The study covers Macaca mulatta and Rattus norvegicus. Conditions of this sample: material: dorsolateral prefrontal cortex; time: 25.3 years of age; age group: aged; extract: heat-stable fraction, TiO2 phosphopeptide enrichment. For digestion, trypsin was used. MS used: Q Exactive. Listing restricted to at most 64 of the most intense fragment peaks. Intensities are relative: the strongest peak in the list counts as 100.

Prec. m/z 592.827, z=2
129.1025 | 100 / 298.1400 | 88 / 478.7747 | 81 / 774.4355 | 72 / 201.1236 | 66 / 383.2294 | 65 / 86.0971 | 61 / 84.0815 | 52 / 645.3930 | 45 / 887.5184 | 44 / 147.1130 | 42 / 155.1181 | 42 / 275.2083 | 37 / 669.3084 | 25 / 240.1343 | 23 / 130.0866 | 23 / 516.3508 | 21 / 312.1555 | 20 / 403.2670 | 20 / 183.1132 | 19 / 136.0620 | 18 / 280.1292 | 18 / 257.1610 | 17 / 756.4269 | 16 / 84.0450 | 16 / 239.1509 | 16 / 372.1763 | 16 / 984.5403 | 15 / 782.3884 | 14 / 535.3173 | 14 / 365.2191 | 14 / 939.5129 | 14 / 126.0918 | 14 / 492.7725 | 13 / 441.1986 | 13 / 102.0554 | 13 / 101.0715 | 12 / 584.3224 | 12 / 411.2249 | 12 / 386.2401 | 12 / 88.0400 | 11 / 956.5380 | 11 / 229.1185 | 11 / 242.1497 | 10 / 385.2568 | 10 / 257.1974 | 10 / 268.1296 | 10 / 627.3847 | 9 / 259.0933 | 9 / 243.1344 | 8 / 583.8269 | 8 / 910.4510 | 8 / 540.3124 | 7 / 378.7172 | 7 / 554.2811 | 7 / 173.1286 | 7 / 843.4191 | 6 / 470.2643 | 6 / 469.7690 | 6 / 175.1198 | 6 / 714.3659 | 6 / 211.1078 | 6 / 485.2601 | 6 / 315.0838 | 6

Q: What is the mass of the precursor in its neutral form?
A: Take the m/z, subtract 1.00728, multiply what remains by 2, and you get 1183.639 Da.

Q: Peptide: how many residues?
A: Length: 10 residues.

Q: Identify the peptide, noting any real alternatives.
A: [Gln->pyro-Glu]-QSLIDELQKK
Confidence: 0.90

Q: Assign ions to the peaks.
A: 84.0450 [a(1)]; 84.0815 [immonium K-NH3]; 86.0971 [immonium L/I]; 88.0400 [immonium D]; 101.0715 [immonium Q]; 102.0554 [immonium E]; 129.1025 [y(1)-H2O]; 130.0866 [y(1)-NH3]; 147.1130 [y(1)]; 257.1974 [y(2)-H2O]; 275.2083 [y(2)]; 312.1555 [b(3)]; 385.2568 [y(3)-H2O]; 386.2401 [y(3)-NH3]; 403.2670 [y(3)]; 516.3508 [y(4)]; 583.8269 [precursor-H2O^2]; 584.3224 [precursor-NH3^2]; 627.3847 [y(5)-H2O]; 645.3930 [y(5)]; 669.3084 [b(6)]; 782.3884 [b(7)]; 910.4510 [b(8)]